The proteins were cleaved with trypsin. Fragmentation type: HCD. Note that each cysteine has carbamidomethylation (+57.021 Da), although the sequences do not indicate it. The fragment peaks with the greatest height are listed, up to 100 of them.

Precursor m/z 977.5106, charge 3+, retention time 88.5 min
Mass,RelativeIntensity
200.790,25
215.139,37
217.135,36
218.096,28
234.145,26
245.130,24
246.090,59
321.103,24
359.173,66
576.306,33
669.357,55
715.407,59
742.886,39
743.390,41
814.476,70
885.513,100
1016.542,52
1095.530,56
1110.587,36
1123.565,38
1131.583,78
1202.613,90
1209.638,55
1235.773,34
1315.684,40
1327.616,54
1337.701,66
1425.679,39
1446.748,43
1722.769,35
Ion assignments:
* 217.135 = int. ML-CO
* 245.130 = int. ML
* 359.173 = b4-H2O
* 669.357 = b13++
* 715.407 = y6
* 742.886 = b14++
* 743.390 = b14++ isotope
* 814.476 = y7
* 885.513 = y8
* 1016.542 = y9
* 1110.587 = b11
* 1131.583 = y10
* 1202.613 = y11
* 1209.638 = b12
* 1315.684 = y12
* 1337.701 = b13
* 1446.748 = y13
Candidate sequences:
#1 AFGTVIANHQAVQFMLADMAVNLELAR - 0.90
PTMs: none
Molecular formula: C130H208N36O37S2
Precursor error: +5.4 ppm
Matched intensity: 66%
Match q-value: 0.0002